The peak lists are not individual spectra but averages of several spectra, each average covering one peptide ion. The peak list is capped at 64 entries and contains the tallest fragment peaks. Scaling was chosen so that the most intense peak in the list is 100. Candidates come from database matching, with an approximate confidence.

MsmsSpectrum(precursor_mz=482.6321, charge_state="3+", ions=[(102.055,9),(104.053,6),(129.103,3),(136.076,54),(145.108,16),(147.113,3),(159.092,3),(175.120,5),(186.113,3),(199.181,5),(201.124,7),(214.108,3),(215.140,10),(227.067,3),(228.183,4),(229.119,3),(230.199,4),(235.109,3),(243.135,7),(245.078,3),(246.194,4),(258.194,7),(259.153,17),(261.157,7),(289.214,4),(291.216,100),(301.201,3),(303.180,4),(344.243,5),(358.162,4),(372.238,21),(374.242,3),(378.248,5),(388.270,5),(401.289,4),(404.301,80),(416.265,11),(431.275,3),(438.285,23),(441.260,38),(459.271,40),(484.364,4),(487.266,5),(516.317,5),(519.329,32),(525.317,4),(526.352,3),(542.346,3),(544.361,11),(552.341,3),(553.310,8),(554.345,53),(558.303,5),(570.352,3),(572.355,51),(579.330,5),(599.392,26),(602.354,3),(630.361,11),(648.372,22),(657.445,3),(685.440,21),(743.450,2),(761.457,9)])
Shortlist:
#1 [iTRAQ4plex]-NISLILEDLK[iTRAQ4plex], probability 0.99
Calculated mass: 1444.8745 Da | Share of listed intensity explained: 70% | Order not shown by the fragments: none
Explained peaks: [(291.216, "y1"), (404.301, "y2"), (519.329, "y3"), (648.372, "y4"), (761.457, "y5"), (259.153, "b1"), (372.238, "b2"), (459.271, "b3"), (572.355, "b4"), (685.440, "b5"), (630.361, "y4-H2O"), (743.450, "y5-H2O"), (441.260, "b3-H2O"), (554.345, "b4-H2O"), (344.243, "a2"), (431.275, "a3"), (544.361, "a4"), (657.445, "a5"), (201.124, "internal IS"), (215.140, "internal LE-CO"), (227.067, "internal ED-H2O"), (229.119, "internal DL"), (243.135, "internal LE"), (245.078, "internal ED"), (358.162, "internal LED"), (102.055, "imm(E)"), (145.108, "whole tag")]

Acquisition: Species: Plasmodium falciparum. Dissociation method: HCD.